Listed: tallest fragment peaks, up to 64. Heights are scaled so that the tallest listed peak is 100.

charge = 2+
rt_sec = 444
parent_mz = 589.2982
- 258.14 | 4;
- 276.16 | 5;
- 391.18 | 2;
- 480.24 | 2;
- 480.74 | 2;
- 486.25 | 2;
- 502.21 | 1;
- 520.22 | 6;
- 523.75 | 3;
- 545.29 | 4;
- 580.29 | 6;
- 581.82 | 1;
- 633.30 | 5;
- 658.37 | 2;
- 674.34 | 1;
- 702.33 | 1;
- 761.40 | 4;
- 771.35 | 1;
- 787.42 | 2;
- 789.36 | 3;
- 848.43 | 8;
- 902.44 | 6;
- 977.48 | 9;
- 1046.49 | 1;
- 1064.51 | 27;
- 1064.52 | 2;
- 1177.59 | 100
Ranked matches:
#1 ISESKLEDEK [0.99]
Formula: C49H84N12O21
Calculated monoisotopic mass: 1176.5874 Da
Cleavages seen: 8 of 9
Protein's organism: Saccharomyces cerevisiae
Measured neutral mass: 1176.582 Da
Order not fixed by the main ion series: E9-K10
Assignments: 258.14 is y2-H2O; 276.16 is y2; 391.18 is y3; 480.24 is y8-H2O++; 480.74 is y8-H2O++ 13C; 486.25 is int. KLED; 502.21 is y4-H2O; 520.22 is y4; 523.75 is y9-H2O++; 545.29 is b5; 580.29 is p-H2O++; 633.30 is y5; 658.37 is b6; 761.40 is y6; 787.42 is b7; 848.43 is y7; 902.44 is b8; 977.48 is y8; 1046.49 is y9-H2O; 1064.51 is y9; 1177.59 is p

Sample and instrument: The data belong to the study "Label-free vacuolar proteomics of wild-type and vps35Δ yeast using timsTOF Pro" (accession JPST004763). Sample from Saccharomyces cerevisiae. The sample: strain: BY4741; material: isolated vacuoles; genotype: vps35 deletion; time: stationary phase. The peptides result from digestion with trypsin. The instrument in this experiment was timsTOF Pro.